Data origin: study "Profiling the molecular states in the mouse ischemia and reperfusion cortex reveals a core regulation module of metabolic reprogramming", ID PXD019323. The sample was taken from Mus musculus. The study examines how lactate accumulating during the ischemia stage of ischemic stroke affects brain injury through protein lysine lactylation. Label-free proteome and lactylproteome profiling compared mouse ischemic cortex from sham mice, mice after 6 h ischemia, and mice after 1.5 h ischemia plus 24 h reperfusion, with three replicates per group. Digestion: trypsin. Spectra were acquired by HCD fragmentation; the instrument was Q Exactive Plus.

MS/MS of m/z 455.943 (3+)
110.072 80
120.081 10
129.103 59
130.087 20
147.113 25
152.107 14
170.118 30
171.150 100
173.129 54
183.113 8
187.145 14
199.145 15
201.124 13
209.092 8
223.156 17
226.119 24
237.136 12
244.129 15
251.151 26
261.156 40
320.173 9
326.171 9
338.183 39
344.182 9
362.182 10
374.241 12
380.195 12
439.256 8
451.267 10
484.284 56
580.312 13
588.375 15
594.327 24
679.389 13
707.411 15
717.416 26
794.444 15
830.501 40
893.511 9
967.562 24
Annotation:
  147.113 y1
  261.156 y2
  374.241 y3
  588.375 y4
  717.416 y5
  830.501 y6
  967.562 y7
  484.284 y7^2
  199.145 b2
  129.103 y1-18
  130.087 y1-17
  244.129 y2-17
  171.150 a2
  173.129 int. VT-28
  183.113 int. VT-18
  201.124 int. VT
  223.156 int. HL-28
  237.136 int. VH
  251.151 int. HL
  320.173 int. TVH-18
  326.171 int. EK[hydroxyisobutyryl]-18
  338.183 int. TVH
  344.182 int. EK[hydroxyisobutyryl]
  362.182 int. HLE-18
  380.195 int. HLE
  451.267 int. TVHL
  594.327 int. HLEK[hydroxyisobutyryl]
  110.072 H immonium
Candidates, best first:
- VVTVHLEK[hydroxyisobutyryl]INK [90%]
Modifications: hydroxyisobutyrylation on K8
Chemical formula: C62H108N16O18
Calculated mass: 1364.8028 Da
Intensity explained: 82%
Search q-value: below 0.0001
Source protein: Nuclear migration protein nudC (Nudc, O35685)
Location: 241-251
Taxon: Mus musculus
Order not fixed by the main ion series: T3-V4